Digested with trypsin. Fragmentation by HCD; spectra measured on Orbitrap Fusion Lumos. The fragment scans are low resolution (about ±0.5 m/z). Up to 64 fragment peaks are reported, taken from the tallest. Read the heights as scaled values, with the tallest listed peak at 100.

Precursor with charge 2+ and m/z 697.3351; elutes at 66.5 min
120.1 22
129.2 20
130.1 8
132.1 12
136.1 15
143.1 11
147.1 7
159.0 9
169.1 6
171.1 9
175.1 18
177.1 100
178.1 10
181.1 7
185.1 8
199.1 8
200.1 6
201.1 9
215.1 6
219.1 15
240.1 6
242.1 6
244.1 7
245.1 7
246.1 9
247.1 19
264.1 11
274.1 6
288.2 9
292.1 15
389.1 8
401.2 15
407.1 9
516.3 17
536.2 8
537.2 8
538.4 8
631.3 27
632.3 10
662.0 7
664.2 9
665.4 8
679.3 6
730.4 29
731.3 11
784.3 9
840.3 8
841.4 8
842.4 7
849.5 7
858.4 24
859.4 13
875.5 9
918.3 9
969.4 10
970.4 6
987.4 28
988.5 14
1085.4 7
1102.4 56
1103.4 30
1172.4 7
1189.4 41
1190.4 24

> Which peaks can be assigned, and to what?
175.1 = y(1)+, 288.2 = y(2)+, 401.2 = y(3)+, 516.3 = y(4)+, 631.3 = y(5)+, 730.4 = y(6)+, 858.4 = y(7)+, 987.4 = y(8)+, 1102.4 = y(9)+, 1189.4 = y(10)+, 292.1 = b(2)+, 407.1 = b(3)+, 536.2 = b(4)+, 664.2 = b(5)+, 840.3 = y(7)-H2O+, 841.4 = y(7)-NH3+, 969.4 = y(8)-H2O+, 1085.4 = y(9)-NH3+, 1172.4 = y(10)-NH3+, 274.1 = b(2)-H2O+, 389.1 = b(3)-H2O+, 177.1 = a(1)+, 264.1 = a(2)+, 120.1 = Imm-F, 632.3 = y(5)+ 13C, 731.3 = y(6)+ 13C, 859.4 = y(7)+ 13C, 988.5 = y(8)+ 13C, 1103.4 = y(9)+ 13C, 1190.4 = y(10)+ 13C

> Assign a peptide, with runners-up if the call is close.
(+57.02)-FSDEQVDDILR (0.85)

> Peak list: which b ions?
b2, b3, b4 and b5.

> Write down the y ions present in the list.
y1, y2, y3, y4, y5, y6, y7, y8, y9 and y10.

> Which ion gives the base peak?
m/z 177.1 is identified as a(1)+, representing the first residue (F), charge 1+, minus CO.

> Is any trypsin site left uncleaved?
Zero.